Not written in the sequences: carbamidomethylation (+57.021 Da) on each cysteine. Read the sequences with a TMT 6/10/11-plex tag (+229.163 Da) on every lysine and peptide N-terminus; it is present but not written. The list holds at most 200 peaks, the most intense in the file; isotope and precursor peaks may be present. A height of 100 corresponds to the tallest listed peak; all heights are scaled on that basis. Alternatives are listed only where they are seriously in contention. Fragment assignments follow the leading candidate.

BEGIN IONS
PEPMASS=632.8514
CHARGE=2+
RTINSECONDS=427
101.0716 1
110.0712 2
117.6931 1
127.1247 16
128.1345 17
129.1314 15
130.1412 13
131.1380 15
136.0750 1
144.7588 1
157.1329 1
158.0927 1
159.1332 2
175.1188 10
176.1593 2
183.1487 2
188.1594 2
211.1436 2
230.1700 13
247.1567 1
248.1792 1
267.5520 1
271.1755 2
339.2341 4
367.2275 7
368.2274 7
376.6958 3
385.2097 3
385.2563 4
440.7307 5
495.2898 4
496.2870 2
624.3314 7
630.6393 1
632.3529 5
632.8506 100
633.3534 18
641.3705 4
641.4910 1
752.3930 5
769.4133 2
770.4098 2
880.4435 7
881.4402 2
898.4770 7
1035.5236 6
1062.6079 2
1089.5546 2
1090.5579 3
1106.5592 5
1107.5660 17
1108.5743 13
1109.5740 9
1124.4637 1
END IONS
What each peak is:
* 101.07 = imm Q
* 110.07 = imm H
* 127.12 = reporter ion
* 128.13 = reporter ion
* 129.13 = reporter ion
* 130.14 = reporter ion
* 131.14 = reporter ion
* 158.09 = y1-NH3
* 175.12 = y1
* 183.15 = PL-CO internal
* 211.14 = PL internal
* 230.17 = cleaved tag
* 271.18 = y2-NH3
* 339.23 = a1
* 367.23 = b1
* 376.70 = b4²⁺
* 385.26 = y3
* 440.73 = b5²⁺
* 495.29 = b2
* 496.29 = y4-NH3
* 624.33 = b3
* 632.85 = p²⁺
* 633.35 = p²⁺ iso1
* 641.37 = y5
* 752.39 = b4
* 880.44 = b5
* 881.44 = b5 iso1
* 898.48 = y7
Candidate peptides:
* HQEQQPLR, near certain, 99%
PTMs: only the fixed ones; Elemental formula: C51[13C]4H90N17[15N]O16; Calculated monoisotopic mass: 1263.6887 Da; Error: -0.3 ppm; Intensity explained: 76%; Backbone bonds with an ion: 6 of 7; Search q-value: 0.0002; Protein match: Histone-arginine methyltransferase CARM1 (PRMT4, A0A2D3I4C6); Measured neutral mass: 1263.688 Da

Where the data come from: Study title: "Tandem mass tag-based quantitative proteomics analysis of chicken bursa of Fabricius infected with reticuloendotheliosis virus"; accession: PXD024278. Source species: Gallus gallus. Sample details: strain: specific-pathogen-free chicken; material: bursa of Fabricius; fraction: 5. The proteins underwent trypsin digestion. The instrument in this experiment was Q Exactive Plus; ions were fragmented by HCD.